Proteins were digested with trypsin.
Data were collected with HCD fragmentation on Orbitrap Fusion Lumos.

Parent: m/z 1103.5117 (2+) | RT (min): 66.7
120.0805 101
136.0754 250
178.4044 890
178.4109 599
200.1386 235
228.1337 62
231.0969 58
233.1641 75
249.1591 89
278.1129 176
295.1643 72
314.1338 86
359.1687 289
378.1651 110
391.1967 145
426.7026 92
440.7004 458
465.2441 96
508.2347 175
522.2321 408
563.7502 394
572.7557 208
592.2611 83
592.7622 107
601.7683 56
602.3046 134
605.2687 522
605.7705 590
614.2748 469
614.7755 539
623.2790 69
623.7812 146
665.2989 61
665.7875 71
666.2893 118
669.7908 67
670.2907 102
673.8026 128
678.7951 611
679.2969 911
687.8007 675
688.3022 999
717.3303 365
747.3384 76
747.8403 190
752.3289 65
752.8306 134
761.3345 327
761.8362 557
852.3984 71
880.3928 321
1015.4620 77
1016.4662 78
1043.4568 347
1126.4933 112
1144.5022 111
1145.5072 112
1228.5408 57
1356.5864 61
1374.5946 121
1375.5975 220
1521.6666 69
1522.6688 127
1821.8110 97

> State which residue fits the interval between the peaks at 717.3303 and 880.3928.
The spacing of 163.0625 matches tyrosine (Y), whose residue mass is 163.0633.

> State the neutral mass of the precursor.
In daltons, 2205.009, from (m/z − 1.00728) × 2.

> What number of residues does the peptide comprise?
It has 14 residues.

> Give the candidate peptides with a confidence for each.
(+304.21)-C(+57.02)HDYYTTEFLYNLY, probability 99%

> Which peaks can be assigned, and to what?
- 120.0805: imm(F)
- 136.0754: imm(Y)
- 295.1643: y2+
- 378.1651: TEF internal
- 391.1967: y3-H2O+
- 465.2441: b1+
- 602.3046: b2+
- 614.2748: b7-H2O++
- 614.7755: b7-H2O++ isotope
- 623.2790: b7++
- 678.7951: b8-H2O++
- 679.2969: b8-H2O++ isotope
- 687.8007: b8++
- 688.3022: b8++ isotope
- 717.3303: b3+
- 752.3289: b9-H2O++
- 761.3345: b9++
- 761.8362: b9++ isotope
- 852.3984: a4+
- 880.3928: b4+
- 1015.4620: a5+
- 1016.4662: a5+ isotope
- 1043.4568: b5+
- 1126.4933: b6-H2O+
- 1144.5022: b6+
- 1145.5072: b6+ isotope
- 1356.5864: b8-H2O+
- 1374.5946: b8+
- 1521.6666: b9+

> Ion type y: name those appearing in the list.
y2.